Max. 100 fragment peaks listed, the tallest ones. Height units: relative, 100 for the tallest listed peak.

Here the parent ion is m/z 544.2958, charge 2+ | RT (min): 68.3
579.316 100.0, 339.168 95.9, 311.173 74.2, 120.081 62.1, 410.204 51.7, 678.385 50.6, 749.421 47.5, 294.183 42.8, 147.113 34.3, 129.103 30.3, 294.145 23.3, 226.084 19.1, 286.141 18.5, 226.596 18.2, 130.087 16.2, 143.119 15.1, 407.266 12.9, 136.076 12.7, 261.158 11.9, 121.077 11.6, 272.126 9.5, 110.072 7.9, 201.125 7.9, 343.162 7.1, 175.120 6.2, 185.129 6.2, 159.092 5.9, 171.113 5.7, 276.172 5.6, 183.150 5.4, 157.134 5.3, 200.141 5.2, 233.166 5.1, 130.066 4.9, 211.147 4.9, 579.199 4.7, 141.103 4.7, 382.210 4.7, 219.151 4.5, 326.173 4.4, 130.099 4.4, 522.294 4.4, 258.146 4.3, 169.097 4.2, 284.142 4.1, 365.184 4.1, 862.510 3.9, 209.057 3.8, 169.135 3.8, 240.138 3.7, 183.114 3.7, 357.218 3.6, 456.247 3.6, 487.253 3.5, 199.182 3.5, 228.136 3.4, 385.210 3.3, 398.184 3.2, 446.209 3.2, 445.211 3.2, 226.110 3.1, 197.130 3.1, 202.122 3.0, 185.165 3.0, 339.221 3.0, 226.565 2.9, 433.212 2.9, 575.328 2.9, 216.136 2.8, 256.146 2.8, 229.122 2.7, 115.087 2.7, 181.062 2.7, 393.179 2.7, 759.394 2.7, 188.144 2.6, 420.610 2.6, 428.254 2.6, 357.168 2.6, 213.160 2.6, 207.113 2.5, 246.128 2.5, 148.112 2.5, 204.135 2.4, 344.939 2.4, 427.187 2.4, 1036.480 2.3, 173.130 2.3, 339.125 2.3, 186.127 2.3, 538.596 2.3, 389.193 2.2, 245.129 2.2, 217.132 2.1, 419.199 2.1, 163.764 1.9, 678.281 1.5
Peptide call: (pyro)-QNIAVGDIFK
P(correct): 99%
Modified residues: cyclisation to pyroglutamate on the N-terminus; Backbone bonds with an ion: 8 of 9; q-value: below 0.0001; Observed mass: 1086.577 Da; Order not shown by the fragments: Q1-N2
Annotation:
120.081  immonium F
129.103  y1-H2O
130.087  y1-NH3
143.119  internal-AV-CO
147.113  y1
157.134  internal-IA-CO
171.113  internal-AV
185.129  internal-IA
200.141  internal-NI-CO
209.057  b2-NH3
226.084  b2
228.136  internal-NI
233.166  internal-IF-CO
261.158  internal-IF
272.126  internal-VGD
276.172  y2-H2O
286.141  internal-GDI
294.183  y2
311.173  a3
339.168  b3
343.162  internal-AVGD
382.210  a4
385.210  internal-VGDI
393.179  b4-NH3
407.266  y3
410.204  b4
433.212  internal-GDIF
522.294  y4
579.316  y5
678.385  y6
749.421  y7
862.510  y8

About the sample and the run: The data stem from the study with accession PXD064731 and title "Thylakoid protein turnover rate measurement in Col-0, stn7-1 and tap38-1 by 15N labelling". Derived from Arabidopsis thaliana. Recorded for this sample: strain: Col-0; genotype: wild type; treatment: 15N metabolic labelling. Peptides were generated by digestion with trypsin. MS/MS on Orbitrap Exploris 240, fragmentation by HCD.